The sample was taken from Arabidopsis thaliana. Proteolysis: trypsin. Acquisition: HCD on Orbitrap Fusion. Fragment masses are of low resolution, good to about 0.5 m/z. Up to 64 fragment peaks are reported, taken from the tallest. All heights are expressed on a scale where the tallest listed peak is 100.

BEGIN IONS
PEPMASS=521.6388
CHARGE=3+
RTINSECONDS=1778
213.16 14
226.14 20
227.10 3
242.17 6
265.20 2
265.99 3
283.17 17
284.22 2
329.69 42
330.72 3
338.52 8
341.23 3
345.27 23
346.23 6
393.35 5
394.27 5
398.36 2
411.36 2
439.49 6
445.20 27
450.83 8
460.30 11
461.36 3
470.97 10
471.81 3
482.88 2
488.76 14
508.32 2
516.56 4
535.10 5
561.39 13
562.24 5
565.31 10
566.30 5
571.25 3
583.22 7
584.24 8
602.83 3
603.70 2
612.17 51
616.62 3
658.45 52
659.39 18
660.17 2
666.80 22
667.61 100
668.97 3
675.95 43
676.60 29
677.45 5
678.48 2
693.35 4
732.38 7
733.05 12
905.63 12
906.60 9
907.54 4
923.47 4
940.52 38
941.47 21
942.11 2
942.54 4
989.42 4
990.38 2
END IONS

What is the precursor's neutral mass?
The calculation (m/z − 1.00728) × 3 returns 1561.895 Da.

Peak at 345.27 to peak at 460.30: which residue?
Here the gap is 115.03, a match for aspartate (D) with its residue mass of 115.03.

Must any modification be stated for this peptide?
No modifications to list.

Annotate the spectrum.
213.16 [b2]; 329.69 [y6²⁺]; 341.23 [b3]; 345.27 [y3]; 398.36 [b4]; 460.30 [y4]; 461.36 [y4+i]; 470.97 [y9²⁺]; 488.76 [y14³⁺]; 535.10 [y10²⁺]; 561.39 [y5]; 562.24 [y5+i]; 612.17 [y12²⁺]; 658.45 [y6]; 659.39 [y6+i]; 666.80 [b13²⁺ or y13-H2O²⁺]; 675.95 [y13²⁺]; 732.38 [y14²⁺]; 905.63 [b9]; 940.52 [y9]; 941.47 [y9+i]

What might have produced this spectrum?
VIQGPKPGKPTDLGR
Assignment confidence: 99%
Competing matches: none

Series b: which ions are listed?
b2, b3, b4 and b9.

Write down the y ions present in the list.
y3, y4, y5, y6, y9, y10, y12, y13 and y14.